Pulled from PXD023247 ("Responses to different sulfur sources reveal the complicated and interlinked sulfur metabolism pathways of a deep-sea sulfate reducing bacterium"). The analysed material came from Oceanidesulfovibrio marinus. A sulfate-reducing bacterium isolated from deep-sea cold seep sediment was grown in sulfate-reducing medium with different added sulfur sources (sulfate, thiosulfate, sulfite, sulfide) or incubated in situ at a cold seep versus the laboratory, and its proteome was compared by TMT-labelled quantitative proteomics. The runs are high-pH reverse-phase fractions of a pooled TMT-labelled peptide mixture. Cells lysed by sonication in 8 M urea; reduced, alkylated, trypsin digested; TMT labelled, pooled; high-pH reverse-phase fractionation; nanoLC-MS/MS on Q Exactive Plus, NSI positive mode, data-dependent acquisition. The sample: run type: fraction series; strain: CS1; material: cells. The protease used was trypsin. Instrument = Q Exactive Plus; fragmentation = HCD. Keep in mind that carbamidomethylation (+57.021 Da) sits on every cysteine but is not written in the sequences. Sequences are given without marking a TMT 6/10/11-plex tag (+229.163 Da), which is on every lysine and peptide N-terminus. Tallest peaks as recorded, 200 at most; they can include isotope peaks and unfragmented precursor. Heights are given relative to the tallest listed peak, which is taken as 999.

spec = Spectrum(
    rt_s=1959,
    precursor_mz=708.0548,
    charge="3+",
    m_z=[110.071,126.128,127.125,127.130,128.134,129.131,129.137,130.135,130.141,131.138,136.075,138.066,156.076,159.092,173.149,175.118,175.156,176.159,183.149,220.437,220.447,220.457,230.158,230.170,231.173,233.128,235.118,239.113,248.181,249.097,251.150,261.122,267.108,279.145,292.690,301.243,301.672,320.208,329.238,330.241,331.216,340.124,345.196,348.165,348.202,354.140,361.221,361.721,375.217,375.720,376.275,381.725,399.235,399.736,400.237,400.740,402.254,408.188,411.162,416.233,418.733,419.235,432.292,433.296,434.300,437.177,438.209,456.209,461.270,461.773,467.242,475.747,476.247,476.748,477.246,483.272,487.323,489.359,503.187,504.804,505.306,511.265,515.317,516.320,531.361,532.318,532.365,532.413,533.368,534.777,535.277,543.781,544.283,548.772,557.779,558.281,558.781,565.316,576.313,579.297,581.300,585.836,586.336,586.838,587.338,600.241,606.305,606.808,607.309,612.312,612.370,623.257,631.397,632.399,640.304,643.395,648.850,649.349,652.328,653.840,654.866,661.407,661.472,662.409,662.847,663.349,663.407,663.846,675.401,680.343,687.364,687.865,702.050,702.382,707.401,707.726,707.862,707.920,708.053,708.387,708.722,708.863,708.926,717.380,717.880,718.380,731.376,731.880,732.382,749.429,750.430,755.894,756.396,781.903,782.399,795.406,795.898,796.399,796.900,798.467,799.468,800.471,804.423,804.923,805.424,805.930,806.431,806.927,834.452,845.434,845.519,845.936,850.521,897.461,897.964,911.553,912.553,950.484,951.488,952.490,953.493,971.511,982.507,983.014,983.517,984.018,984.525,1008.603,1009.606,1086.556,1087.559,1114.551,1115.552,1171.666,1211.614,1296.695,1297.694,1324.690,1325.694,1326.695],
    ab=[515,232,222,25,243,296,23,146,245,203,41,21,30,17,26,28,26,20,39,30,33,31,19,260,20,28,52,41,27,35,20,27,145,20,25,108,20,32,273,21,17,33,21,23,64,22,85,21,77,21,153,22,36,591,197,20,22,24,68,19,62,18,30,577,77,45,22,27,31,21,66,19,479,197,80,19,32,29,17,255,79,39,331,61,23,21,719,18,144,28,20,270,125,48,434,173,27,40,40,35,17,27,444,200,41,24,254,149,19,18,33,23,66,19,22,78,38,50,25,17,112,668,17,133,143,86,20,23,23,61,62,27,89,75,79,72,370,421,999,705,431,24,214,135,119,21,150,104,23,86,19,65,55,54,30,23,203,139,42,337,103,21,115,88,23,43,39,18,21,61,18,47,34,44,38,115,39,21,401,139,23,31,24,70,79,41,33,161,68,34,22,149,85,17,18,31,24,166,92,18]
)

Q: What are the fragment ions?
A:
376.275 y_1
433.296 y_2
532.365 y_3
661.407 y_4
798.467 y_5
399.736 y_5^2
911.553 y_6
1008.603 y_7
504.804 y_7^2
1171.666 y_8
586.336 y_8^2
687.364 y_10^2
755.894 y_11^2
804.423 y_12^2
897.461 y_13^2
329.238 b_1
515.317 b_2
612.370 b_3
749.429 b_4
375.217 b_4^2
418.733 b_5^2
951.488 b_6
476.247 b_6^2
1114.551 b_7
557.779 b_7^2
1211.614 b_8
606.305 b_8^2
1324.690 b_9
662.847 b_9^2
731.376 b_10^2
795.898 b_11^2
845.434 b_12^2
643.395 y_4-H2O
467.242 b_6-H2O^2
548.772 b_7-H2O^2
653.840 b_9-H2O^2
301.243 a_1
487.323 a_2
1086.556 a_7
1296.695 a_9
702.050 prec-H2O^3
708.053 prec^3
233.128 int. YP-CO
235.118 int. PH
239.113 int. HE-CO
249.097 int. HE-H2O
251.150 int. LH
261.122 int. YP
267.108 int. HE
340.124 int. HSD
348.202 int. PLH
437.177 int. PHSD
477.246 int. PLHE
503.187 int. HSDY
511.265 int. YPLH
576.313 int. PLHEV
600.241 int. PHSDY
110.071 imm(H)
136.075 imm(Y)
159.092 imm(W)
230.170 intact tag
126.128 reporter
127.125 reporter
127.130 reporter
128.134 reporter
129.131 reporter
129.137 reporter
130.135 reporter
130.141 reporter
131.138 reporter
231.173 intact tag isotope
330.241 b_1 isotope
375.720 b_4^2 isotope
400.237 y_5^2 isotope
400.740 y_5^2 2nd isotope
419.235 b_5^2 isotope
434.300 y_2 isotope
476.748 b_6^2 isotope
505.306 y_7^2 isotope
516.320 b_2 isotope
533.368 y_3 isotope
558.281 b_7^2 isotope
558.781 b_7^2 2nd isotope
586.838 y_8^2 isotope
587.338 y_8^2 2nd isotope
606.808 b_8^2 isotope
607.309 b_8^2 2nd isotope
662.409 y_4 isotope
663.349 b_9^2 isotope
663.407 y_4 2nd isotope
663.846 b_9^2 2nd isotope
687.865 y_10^2 isotope
702.382 prec-H2O^3 isotope
708.387 prec^3 isotope
708.722 prec^3 2nd isotope
731.880 b_10^2 isotope
732.382 b_10^2 2nd isotope
750.430 b_4 isotope
756.396 y_11^2 isotope
796.399 b_11^2 isotope
796.900 b_11^2 2nd isotope
799.468 y_5 isotope
800.471 y_5 2nd isotope
804.923 y_12^2 isotope
805.424 y_12^2 2nd isotope
805.930 y_12^2 3rd isotope
845.936 b_12^2 isotope
897.964 y_13^2 isotope
912.553 y_6 isotope
952.490 b_6 isotope
953.493 b_6 2nd isotope
1009.606 y_7 isotope
1087.559 a_7 isotope
1115.552 b_7 isotope
1297.694 a_9 isotope
1325.694 b_9 isotope
1326.695 b_9 2nd isotope

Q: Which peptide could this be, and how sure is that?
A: VWPHSDYPLHEVGK (99%)

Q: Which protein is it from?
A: Catalase (E8L03_01040, A0ABX6NAH3), residues 282 to 295 (shared; other genes: 1).